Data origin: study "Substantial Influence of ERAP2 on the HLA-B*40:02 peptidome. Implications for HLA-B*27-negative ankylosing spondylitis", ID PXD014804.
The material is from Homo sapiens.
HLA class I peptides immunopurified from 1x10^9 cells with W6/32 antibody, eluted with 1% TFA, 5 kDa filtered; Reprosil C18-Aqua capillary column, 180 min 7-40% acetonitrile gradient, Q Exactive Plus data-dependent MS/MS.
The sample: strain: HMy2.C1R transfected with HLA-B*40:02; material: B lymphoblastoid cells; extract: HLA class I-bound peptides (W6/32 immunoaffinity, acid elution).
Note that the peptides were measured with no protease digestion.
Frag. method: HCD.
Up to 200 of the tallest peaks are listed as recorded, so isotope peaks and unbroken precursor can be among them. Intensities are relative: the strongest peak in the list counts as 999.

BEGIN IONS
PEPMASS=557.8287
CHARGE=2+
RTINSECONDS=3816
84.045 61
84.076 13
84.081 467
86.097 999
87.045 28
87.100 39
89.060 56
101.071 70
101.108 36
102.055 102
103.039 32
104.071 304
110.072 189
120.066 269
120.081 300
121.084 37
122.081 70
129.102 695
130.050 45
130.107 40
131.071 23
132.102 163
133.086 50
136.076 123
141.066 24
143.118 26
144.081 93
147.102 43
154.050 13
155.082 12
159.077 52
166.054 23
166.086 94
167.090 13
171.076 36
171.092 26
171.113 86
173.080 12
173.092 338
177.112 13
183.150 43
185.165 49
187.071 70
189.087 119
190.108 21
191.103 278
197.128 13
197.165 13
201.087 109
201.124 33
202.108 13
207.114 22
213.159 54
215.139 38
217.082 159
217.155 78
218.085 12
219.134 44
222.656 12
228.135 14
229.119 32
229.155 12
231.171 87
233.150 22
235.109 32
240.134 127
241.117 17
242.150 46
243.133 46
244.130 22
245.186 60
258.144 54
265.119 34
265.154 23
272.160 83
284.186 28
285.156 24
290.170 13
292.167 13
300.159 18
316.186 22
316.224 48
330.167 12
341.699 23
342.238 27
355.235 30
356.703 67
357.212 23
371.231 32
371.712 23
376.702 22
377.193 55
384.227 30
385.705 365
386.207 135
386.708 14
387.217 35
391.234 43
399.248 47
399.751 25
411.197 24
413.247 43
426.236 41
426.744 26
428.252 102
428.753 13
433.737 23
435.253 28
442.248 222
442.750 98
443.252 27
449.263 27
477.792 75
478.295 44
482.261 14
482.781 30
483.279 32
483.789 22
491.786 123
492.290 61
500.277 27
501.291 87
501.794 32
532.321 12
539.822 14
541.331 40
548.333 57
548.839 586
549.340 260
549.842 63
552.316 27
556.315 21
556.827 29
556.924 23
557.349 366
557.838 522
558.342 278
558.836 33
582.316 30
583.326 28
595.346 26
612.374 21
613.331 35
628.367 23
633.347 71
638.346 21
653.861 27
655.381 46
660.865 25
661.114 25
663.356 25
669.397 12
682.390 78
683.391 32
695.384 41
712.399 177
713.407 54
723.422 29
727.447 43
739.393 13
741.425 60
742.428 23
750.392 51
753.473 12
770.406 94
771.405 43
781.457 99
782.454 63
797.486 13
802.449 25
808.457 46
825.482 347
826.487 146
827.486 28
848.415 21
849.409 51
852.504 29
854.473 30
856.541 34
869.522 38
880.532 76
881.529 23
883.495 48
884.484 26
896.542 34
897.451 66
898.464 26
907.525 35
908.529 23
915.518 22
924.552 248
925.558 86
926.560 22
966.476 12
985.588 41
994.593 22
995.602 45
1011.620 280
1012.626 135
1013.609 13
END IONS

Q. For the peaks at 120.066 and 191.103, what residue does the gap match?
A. Peak-to-peak difference 71.037; matches alanine (A), residue mass 71.037.

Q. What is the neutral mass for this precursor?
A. Mass (neutral) 1113.643 Da, computed as (m/z − 1.00728) × 2.

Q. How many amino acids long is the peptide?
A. The peptide is 11 residues long.

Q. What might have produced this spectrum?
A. KEAVLNGLVAT, very high, 99%

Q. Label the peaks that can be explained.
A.
| m/z | ion |
|---|---|
| 120.07 | y1 |
| 191.10 | y2 |
| 290.17 | y3 |
| 258.14 | b2 |
| 428.25 | b4 |
| 541.33 | b5 |
| 655.38 | b6 |
| 712.40 | b7 |
| 356.70 | b7++ |
| 825.48 | b8 |
| 413.25 | b8++ |
| 924.55 | b9 |
| 995.60 | b10 |
| 102.06 | y1-H2O |
| 173.09 | y2-H2O |
| 272.16 | y3-H2O |
| 669.40 | y7-H2O |
| 240.13 | b2-H2O |
| 241.12 | b2-NH3 |
| 638.35 | b6-NH3 |
| 695.38 | b7-NH3 |
| 808.46 | b8-NH3 |
| 907.53 | b9-NH3 |
| 101.11 | a1 |
| 797.49 | a8 |
| 285.16 | int(LNG) |
| 384.23 | int(VLNG) |
| 84.05 | imm E-H2O |
| 84.08 | imm K-NH3 |
| 86.10 | imm L/I |
| 87.10 | imm L/I isotope |
| 713.41 | b7 isotope |
| 826.49 | b8 isotope |
| 827.49 | b8 2nd isotope |
| 908.53 | b9-NH3 isotope |
| 925.56 | b9 isotope |
| 926.56 | b9 2nd isotope |

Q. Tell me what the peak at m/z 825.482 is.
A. m/z: 825.482 | Ion: b8 | Description: the first 8 residues (KEAVLNGL), charge 1+

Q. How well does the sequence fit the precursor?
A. Referenced to the computed m/z of 557.8270, the error is +3.1 ppm.